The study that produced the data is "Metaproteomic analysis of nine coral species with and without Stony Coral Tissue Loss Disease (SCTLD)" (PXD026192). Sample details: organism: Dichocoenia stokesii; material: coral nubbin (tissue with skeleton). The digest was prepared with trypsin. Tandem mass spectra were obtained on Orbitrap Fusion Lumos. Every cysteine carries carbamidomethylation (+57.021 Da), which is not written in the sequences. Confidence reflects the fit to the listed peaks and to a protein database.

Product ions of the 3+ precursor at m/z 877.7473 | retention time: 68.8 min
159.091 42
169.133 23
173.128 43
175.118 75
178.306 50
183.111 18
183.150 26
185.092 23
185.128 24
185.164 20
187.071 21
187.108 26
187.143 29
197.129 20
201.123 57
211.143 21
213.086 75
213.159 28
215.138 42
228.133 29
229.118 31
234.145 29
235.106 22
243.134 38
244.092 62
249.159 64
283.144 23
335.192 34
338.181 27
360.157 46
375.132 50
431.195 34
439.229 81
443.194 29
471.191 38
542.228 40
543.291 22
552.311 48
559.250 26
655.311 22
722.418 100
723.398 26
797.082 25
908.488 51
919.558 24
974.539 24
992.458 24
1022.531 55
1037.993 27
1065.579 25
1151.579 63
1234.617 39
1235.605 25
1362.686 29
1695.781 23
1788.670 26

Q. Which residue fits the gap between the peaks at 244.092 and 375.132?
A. They sit 131.040 apart, and that matches methionine (M) (residue mass 131.040).

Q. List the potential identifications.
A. QDMIAIPDFSSGAM[Oxidation]ENWGLITYR - high, 99%

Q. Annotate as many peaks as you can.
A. {"175.118": "y1 +R", "338.181": "y2 +Y", "439.229": "y3 +T", "552.311": "y4 +I", "722.418": "y6 +GL", "908.488": "y7 +W", "1022.531": "y8 +N", "1151.579": "y9 +E", "244.092": "b2 +QD", "375.132": "b3 +M", "559.250": "b5 +IA", "1234.617": "y10-CH4SO", "471.191": "b4-NH3", "542.228": "b5-NH3", "655.311": "b6-NH3", "360.157": "internal DMI", "431.195": "internal DMIA", "159.091": "imm. W"}

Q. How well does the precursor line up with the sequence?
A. The calculated m/z equals 877.7454; accordingly, the error equals +2.1 ppm.

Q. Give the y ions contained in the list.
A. y1, y2, y3, y4, y6, y7, y8 and y9.

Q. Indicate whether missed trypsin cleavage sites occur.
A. No site was missed.

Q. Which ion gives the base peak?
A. The peak at m/z 722.418 comes from y6, that is, the last 6 residues (GLITYR), charge 1+.